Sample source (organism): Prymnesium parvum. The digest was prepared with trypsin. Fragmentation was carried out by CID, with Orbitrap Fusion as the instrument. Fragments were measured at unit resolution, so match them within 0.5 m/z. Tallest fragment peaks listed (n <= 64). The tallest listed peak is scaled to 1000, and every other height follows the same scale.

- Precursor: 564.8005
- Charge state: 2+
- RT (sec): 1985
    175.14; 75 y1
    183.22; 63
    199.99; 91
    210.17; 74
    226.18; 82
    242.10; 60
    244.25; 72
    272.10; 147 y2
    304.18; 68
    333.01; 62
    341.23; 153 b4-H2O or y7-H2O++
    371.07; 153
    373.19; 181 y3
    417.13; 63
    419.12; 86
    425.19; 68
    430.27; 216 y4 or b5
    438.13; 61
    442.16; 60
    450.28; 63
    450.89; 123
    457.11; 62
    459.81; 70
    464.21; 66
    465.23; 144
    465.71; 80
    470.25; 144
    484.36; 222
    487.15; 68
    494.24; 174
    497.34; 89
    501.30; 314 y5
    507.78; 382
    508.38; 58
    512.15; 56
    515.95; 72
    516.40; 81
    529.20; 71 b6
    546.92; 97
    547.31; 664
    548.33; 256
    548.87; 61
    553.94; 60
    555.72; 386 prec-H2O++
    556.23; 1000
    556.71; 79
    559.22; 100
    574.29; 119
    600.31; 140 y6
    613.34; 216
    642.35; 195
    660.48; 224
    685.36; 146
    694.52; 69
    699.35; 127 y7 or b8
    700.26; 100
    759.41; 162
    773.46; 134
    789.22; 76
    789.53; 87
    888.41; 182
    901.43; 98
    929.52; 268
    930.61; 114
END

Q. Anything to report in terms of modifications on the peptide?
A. Modifications to report: none.

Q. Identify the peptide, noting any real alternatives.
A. EASAAVVAGTPR
Reliability: near certain, 99%